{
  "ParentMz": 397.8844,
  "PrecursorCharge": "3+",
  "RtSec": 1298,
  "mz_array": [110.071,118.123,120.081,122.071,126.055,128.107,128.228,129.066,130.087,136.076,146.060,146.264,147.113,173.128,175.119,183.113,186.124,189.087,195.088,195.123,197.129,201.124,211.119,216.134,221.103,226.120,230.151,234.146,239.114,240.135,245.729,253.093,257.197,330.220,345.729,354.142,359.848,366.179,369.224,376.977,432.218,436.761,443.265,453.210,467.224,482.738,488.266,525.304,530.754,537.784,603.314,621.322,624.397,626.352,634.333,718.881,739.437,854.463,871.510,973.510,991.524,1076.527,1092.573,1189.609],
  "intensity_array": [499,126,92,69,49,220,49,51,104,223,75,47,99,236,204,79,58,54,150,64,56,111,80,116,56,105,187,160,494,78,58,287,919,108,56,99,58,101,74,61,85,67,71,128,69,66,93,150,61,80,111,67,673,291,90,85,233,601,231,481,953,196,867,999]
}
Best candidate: VTHDITKYSK
Conf.: confident
Mass error: +1.5 ppm
Cleavages seen: 8 of 9
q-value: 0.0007
Protein: Catalase (CAT, P04040)
Residues: 87-96
Peak annotations:
m/z 110.07: immonium H
m/z 130.09: y1-NH3
m/z 136.08: immonium Y
m/z 147.11: y1
m/z 173.13: a2
m/z 183.11: b2-H2O
m/z 201.12: b2
m/z 211.12: int. TH-CO
m/z 216.13: y2-H2O
m/z 221.10: int. TH-H2O
m/z 230.15: int. TK
m/z 234.15: y2
m/z 239.11: int. TH
m/z 253.09: int. HD
m/z 354.14: int. THD
m/z 366.18: int. HDI
m/z 453.21: b4
m/z 467.22: int. THDI
m/z 525.30: y4
m/z 537.78: y9-H2O++
m/z 626.35: y5
m/z 739.44: y6
m/z 854.46: y7
m/z 973.51: y8-H2O
m/z 991.52: y8
m/z 1092.57: y9

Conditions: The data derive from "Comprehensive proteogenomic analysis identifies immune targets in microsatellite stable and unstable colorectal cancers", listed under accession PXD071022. The sample under study is from Homo sapiens. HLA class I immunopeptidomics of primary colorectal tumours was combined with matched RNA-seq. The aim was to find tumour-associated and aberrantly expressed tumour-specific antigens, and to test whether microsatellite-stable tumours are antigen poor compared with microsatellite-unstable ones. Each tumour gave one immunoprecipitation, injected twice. The workflow contained no protease digestion step. These spectra were measured on Orbitrap Ascend.